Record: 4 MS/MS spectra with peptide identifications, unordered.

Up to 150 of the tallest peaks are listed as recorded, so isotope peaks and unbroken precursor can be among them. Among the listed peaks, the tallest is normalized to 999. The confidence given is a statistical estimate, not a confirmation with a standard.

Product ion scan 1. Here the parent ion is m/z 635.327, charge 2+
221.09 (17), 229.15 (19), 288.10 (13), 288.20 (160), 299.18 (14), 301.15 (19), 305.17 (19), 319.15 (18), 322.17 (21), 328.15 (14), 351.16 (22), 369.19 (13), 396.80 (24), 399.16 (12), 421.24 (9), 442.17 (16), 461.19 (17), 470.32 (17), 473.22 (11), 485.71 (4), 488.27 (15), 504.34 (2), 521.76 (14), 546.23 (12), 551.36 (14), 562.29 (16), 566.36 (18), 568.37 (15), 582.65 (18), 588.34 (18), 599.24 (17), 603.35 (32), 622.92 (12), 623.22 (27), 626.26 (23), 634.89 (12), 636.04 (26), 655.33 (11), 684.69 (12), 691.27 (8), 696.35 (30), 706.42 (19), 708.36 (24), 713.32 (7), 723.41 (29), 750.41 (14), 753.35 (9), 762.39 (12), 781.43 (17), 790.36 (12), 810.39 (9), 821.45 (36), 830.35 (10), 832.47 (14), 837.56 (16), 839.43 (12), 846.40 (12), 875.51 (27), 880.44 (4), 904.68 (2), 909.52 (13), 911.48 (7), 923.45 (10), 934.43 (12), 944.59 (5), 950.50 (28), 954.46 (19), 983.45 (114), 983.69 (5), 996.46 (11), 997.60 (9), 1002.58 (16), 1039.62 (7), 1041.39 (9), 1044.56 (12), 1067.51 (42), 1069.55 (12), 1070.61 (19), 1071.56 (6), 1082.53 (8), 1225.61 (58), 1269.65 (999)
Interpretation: YGVEAFSDILR (good)
Peak labels: 1269.65 parent, 288.20 y2, 821.45 y7, 603.35 y5, 950.50 y8, 221.09 b2, 750.41 y6

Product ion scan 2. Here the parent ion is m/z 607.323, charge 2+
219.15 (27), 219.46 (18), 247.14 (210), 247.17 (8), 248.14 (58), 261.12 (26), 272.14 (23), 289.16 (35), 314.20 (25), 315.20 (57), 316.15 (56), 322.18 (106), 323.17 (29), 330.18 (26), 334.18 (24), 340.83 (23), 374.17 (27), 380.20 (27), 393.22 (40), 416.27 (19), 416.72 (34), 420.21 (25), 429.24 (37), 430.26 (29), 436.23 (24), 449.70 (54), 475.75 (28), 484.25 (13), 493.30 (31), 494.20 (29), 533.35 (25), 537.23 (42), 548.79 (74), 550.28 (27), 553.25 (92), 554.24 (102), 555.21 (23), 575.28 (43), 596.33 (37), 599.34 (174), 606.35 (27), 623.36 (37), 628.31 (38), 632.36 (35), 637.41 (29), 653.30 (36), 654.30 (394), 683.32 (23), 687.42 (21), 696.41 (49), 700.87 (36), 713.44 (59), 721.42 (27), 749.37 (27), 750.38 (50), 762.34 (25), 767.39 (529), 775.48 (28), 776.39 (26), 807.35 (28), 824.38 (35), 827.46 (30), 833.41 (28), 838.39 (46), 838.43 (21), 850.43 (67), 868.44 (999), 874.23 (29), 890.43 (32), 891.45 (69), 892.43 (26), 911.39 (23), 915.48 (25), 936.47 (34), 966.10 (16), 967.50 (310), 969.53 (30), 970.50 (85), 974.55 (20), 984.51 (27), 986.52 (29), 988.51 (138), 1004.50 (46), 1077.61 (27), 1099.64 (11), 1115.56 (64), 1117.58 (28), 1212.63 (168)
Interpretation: VFVTLTC[Carbamidomethyl]AFR (firm)
Peak labels: 868.44 y7, 767.39 y6, 654.30 y5, 967.50 y8, 247.14 b2, 322.18 y2, 553.25 y4, 548.79 y9-H2O²⁺, 850.43 y7-H2O, 248.14 b2 isotope, 393.22 y3, 429.24 b4-H2O, 475.75 y8-NH3²⁺, 749.37 y6-H2O, 219.15 a2, 314.20 internal VTL, 484.25 y8²⁺

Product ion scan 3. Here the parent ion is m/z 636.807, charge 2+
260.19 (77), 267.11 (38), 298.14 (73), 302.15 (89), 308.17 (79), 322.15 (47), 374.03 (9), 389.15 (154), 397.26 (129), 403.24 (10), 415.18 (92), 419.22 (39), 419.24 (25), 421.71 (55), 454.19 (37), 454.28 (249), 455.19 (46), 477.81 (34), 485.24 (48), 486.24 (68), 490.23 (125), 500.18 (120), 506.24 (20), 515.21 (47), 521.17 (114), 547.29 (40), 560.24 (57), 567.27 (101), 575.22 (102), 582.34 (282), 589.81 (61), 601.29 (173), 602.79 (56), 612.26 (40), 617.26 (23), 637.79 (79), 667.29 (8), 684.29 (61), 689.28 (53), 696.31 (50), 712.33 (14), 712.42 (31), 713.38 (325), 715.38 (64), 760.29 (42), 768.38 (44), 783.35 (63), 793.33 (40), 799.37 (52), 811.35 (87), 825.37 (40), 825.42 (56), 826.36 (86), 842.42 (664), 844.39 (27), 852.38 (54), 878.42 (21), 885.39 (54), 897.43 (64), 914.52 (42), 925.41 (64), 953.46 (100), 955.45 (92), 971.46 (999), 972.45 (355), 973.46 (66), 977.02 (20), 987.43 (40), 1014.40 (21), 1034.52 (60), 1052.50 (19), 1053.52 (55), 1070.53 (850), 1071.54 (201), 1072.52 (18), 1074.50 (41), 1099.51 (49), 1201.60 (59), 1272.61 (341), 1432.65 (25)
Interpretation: AMVEEMQGHLK (firm)
Peak labels: 971.46 y8, 1070.53 y9, 842.42 y7, 1272.61 parent, 713.38 y6, 582.34 y5, 454.28 y4, 601.29 y10²⁺, 397.26 y3, 953.46 y8-H2O, 302.15 b3, 308.17 internal GHL, 260.19 y2, 486.24 y8²⁺, 560.24 b5, 421.71 y7²⁺, 1053.52 y9-NH3, 1052.50 y9-H2O

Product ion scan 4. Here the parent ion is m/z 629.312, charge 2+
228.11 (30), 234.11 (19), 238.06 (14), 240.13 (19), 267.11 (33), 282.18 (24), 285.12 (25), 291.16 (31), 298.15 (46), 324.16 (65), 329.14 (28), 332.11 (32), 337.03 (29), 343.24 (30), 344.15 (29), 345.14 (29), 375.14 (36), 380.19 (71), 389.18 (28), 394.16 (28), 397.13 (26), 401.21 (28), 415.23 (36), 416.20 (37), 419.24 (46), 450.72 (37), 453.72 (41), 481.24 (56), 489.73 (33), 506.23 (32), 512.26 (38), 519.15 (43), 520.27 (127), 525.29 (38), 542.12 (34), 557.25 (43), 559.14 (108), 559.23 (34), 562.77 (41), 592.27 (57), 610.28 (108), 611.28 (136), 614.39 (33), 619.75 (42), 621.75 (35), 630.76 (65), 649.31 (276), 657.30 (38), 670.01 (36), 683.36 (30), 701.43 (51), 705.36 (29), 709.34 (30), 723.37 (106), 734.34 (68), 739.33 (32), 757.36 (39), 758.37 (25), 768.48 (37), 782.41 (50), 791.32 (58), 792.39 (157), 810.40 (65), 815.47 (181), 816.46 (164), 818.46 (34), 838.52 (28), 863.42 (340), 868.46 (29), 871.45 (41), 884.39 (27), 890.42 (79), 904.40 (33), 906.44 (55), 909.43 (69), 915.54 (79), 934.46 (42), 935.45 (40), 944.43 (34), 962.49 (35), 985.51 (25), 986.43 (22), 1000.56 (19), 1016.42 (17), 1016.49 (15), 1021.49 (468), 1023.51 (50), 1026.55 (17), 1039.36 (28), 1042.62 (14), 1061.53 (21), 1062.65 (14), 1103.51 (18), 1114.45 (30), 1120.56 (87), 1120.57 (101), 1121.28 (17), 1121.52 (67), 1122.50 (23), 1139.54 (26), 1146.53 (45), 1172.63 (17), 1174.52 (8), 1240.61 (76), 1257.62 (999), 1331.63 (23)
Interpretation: HVSSLWNC[Carbamidomethyl]VR (good)
Peak labels: 1257.62 parent, 1021.49 y8, 1120.56 y9, 734.34 y5, 324.16 b3, 934.46 y7, 1103.51 y9-NH3

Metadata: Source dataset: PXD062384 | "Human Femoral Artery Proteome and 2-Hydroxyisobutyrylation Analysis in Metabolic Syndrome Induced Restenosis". Sample origin: Homo sapiens. Protease: trypsin. Mass spectrometer used: timsTOF Pro. Processing: isotope clusters collapsed and converted to charge 1; other peaks left as measured.